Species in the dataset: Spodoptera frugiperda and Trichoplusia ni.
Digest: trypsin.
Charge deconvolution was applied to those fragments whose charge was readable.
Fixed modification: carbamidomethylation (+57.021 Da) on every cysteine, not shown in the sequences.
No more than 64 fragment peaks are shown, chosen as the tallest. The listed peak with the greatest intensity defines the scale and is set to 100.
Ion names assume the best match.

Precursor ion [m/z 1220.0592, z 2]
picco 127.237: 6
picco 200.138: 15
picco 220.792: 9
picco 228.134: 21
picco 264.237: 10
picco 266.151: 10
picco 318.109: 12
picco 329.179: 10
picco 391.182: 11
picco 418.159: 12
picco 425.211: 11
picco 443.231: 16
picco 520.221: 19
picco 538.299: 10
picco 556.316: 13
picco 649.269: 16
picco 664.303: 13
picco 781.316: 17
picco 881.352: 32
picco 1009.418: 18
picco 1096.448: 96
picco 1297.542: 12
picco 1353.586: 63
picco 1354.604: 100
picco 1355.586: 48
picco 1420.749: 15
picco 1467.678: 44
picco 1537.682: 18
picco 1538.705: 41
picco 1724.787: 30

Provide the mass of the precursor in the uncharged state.
The calculation (m/z − 1.00728) × 2 returns 2438.104 Da.

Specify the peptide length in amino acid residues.
The peptide is 22 residues long.

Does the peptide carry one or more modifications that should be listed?
No, none to report.

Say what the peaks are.
y10 at 1096.448, y13 at 1353.586, y7 at 881.352, b2 at 228.134, y4 at 520.221, y9 at 1009.418, b4 at 443.231, y5 at 649.269, a2 at 200.138, b5 at 556.316, y3 at 391.182, b4-H2O at 425.211, b5-H2O at 538.299

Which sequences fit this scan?
NLNTLCWAIGSISGATMEEDEK
Certainty: very high

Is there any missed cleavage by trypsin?
Zero missed sites.

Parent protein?
Exportin-1 (LOC113497767, A0A7E5VYT2, Trichoplusia ni), residues 483 to 504.

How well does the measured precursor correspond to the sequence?
Theory gives m/z 1220.0620; the error is then -2.3 ppm.

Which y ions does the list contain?
y3, y4, y5, y7, y9, y10 and y13.